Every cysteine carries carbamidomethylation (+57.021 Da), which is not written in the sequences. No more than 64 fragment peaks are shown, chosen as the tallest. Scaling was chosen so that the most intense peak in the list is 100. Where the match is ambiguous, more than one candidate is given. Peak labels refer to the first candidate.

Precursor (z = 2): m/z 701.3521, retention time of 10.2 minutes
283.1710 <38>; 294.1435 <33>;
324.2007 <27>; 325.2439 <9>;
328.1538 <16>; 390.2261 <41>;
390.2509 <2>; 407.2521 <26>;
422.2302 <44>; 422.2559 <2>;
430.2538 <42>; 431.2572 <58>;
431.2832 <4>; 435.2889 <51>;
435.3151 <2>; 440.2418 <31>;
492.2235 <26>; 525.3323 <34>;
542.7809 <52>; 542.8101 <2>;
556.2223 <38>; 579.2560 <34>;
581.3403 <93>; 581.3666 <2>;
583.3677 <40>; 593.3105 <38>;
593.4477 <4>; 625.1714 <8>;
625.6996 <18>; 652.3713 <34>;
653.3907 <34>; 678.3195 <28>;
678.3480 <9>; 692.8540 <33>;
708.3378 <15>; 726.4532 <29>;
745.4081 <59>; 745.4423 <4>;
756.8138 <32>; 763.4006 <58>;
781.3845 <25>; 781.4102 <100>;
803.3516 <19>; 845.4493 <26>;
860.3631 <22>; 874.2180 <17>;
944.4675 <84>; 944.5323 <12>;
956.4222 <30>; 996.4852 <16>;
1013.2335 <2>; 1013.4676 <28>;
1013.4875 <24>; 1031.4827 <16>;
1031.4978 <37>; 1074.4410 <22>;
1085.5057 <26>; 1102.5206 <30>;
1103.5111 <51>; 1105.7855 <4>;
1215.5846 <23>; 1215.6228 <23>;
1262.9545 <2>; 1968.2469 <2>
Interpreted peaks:
m/z 581.3403: y5
m/z 652.3713: y6
m/z 781.4102: y7
m/z 944.4675: y8
m/z 1031.4978: y9
m/z 1102.5206: y10
m/z 1215.6228: y11
m/z 763.4006: y7-H2O
m/z 1013.4875: y9-H2O
m/z 1085.5057: y10-NH3
m/z 803.3516: b8-H2O
m/z 860.3631: b9-H2O
Best candidate: EGLASYEAGYTLK, probability 0.99
Chemical formula: C63H96N14O22 | Explained intensity: 31% | Cleavages seen: 7 of 12 | From protein: RING finger protein 17 (Rnf17, Q99MV7) | Location: 883-895 | Protein's organism: Mus musculus | Observed mass: 1400.690 Da | Residues the ladder does not order: E1-G2, G9-K13

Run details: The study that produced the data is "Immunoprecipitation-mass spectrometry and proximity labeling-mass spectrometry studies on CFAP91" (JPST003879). The sample is from Mus musculus. Sample details: method: nanoLC-MS/MS, timsTOF Pro. Digest: trypsin.